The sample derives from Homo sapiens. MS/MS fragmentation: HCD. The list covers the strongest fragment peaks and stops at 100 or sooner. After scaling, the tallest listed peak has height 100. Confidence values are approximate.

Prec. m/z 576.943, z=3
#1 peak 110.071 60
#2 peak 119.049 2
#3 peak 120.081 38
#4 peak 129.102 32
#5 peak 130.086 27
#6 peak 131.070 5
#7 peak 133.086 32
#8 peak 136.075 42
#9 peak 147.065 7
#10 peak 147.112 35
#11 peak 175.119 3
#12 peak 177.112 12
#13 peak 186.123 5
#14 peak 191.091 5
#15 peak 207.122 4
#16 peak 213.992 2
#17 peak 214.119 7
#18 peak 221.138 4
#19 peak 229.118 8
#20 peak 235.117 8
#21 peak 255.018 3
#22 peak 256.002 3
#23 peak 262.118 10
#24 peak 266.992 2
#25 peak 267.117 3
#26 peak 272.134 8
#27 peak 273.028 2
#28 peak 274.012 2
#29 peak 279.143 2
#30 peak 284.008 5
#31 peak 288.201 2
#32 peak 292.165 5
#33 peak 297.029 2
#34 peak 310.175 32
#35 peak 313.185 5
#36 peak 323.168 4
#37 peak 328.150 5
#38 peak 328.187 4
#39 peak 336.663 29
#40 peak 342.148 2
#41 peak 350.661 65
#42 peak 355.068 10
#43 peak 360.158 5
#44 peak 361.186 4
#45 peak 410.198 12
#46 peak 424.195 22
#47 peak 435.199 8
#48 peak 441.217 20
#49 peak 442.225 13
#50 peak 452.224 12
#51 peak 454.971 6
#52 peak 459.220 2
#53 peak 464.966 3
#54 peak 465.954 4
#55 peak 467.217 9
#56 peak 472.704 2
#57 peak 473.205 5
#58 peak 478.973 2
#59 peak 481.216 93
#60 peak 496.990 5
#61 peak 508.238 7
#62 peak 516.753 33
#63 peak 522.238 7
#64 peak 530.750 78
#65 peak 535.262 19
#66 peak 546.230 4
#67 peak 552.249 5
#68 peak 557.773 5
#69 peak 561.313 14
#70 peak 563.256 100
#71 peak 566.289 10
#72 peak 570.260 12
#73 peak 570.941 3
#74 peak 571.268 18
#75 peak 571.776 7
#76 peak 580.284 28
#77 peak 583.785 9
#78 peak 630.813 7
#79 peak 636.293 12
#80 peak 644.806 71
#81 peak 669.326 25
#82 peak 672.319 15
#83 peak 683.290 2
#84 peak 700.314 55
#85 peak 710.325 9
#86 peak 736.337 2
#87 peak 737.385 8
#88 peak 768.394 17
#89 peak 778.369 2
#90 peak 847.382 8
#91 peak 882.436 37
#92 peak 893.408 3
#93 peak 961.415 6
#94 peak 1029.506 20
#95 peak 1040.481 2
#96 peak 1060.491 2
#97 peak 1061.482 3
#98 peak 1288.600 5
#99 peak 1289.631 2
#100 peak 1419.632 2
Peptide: RDYQHFNVVEMYK - 99%
Molecular formula: C78H113N21O22S
Intensity explained: 78%
Backbone bonds with an ion: 11 of 12
Source protein: Serine/threonine-protein kinase PAK 6 (PAK6, Q9NQU5)
Location: 457-469
Fragment matches: b4 563.256, b7²⁺ 481.216, b8²⁺ 530.750, b10²⁺ 644.806, b5²⁺ 350.661, Imm-H 110.071, b5 700.314, Imm-Y 136.075, Imm-F 120.081, y7 882.436, y1 147.112, y1-H2O 129.102, y2 310.175, b9²⁺ 580.284, y1-NH3 130.086, y5 669.326, b6²⁺ 424.195, y8 1029.506, y3 441.217, a4 535.262, precursor-NH3³⁺ 571.268, y6 768.394, a5 672.319, int. NVVE 442.225, y4 570.260, b10-NH3²⁺ 636.293, int. FN 262.118, b11²⁺ 710.325, y9²⁺ 583.785, b2 272.134, b3 435.199, b6 847.382, int. VE 229.118, b9-NH3²⁺ 571.776, int. NV 214.119, b8-NH3²⁺ 522.238, int. NVV 313.185, b10 1288.600, y4-H2O 552.249, int. NV-CO 186.123, y2-H2O 292.165, int. VEM 360.158, int. FNV 361.186, int. VVE 328.187, b4-NH3 546.230, precursor-H2O³⁺ 570.941, b5-NH3 683.290, b8 1060.491, b7-NH3²⁺ 472.704, b5-NH3²⁺ 342.148, b11 1419.632